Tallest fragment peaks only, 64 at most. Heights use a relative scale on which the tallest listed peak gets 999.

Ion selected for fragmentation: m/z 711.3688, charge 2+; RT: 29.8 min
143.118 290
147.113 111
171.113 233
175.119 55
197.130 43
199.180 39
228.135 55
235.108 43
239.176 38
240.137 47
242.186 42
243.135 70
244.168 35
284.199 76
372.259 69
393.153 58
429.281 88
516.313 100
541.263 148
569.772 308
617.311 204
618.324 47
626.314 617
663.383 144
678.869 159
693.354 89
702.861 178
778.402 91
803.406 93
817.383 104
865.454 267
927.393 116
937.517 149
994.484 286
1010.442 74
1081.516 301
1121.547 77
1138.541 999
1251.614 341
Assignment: GLLGSESDFSGPKK, probability 99%
Elemental formula: C62H100N16O22
Monoisotopic mass: 1420.7198 Da
Matched intensity: 78%
Protein match: Probable alpha,alpha-trehalose-phosphate synthase [UDP-forming] 7 (TPS7, Q9LMI0)
Measured neutral mass: 1420.723 Da
Marked peaks: a2 = 143.118, y1 = 147.113, b2 = 171.113, int. FS = 235.108, b3 = 284.199, y3 = 372.259, y4 = 429.281, y5 = 516.313, y10²⁺ = 541.263, y11²⁺ = 569.772, y12-H2O²⁺ = 617.311, y12²⁺ = 626.314, y6 = 663.383, precursor-NH3²⁺ = 702.861, y7 = 778.402, y8 = 865.454, y9 = 994.484, y10 = 1081.516, y11 = 1138.541, y12 = 1251.614

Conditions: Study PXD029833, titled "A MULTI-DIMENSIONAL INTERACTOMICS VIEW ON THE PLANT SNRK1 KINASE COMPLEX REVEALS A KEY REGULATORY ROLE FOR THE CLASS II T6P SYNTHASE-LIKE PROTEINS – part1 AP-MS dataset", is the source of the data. Organism: Arabidopsis thaliana. Enzymatic digestion was performed using trypsin.